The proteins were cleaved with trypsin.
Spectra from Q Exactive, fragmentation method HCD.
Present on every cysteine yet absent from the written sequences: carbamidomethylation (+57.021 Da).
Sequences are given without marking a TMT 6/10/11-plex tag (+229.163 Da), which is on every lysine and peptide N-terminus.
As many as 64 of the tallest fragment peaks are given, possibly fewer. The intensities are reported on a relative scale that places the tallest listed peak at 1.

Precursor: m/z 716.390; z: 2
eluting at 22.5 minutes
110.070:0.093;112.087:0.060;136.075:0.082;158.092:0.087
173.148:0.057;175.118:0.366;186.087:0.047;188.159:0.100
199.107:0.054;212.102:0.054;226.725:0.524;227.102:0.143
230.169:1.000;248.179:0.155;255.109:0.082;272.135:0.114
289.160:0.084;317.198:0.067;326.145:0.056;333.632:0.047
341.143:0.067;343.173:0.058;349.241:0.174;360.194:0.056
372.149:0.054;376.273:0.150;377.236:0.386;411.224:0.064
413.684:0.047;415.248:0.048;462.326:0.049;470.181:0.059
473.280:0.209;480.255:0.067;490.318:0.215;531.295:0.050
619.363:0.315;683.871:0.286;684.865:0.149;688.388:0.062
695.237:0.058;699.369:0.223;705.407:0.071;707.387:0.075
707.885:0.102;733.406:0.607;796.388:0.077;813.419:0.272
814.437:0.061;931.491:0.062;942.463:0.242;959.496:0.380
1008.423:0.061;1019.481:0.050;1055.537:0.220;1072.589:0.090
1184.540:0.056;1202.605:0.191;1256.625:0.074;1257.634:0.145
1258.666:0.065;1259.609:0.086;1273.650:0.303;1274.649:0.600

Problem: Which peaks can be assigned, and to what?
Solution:
175.118  y1 +R
289.160  y2 +N
360.194  y3 +A
473.280  y4 +L
699.369  y6 +PE
813.419  y7 +N
942.463  y8 +E
1055.537  y9 +I
377.236  b1 +F
490.318  b2 +I
619.363  b3 +E
733.406  b4 +N
959.496  b6 +PE
1072.589  b7 +L
158.092  y1-NH3
272.135  y2-NH3
343.173  y3-NH3
796.388  y7-NH3
349.241  a1
462.326  a2
705.407  a4
931.491  a6
707.387  p-H2O(2+)
707.885  p-NH3(2+)
186.087  internal AN
199.107  internal PE-CO
212.102  internal NP
227.102  internal PE
341.143  internal ENP
411.224  internal PELA
470.181  internal ENPE
112.087  immonium R-NH3
230.169  cleaved tag

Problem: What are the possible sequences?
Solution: FIENPELANR (near certain)

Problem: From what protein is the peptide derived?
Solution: GDP-Man:Man(1)GlcNAc(2)-PP-Dol alpha-1,3-mannosyltransferase (AN1_LOCUS6924, A0A654EQE2), residues 819 to 828 (shared; other genes: 6).

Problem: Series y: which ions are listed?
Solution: y1, y2, y3, y4, y6, y7, y8 and y9.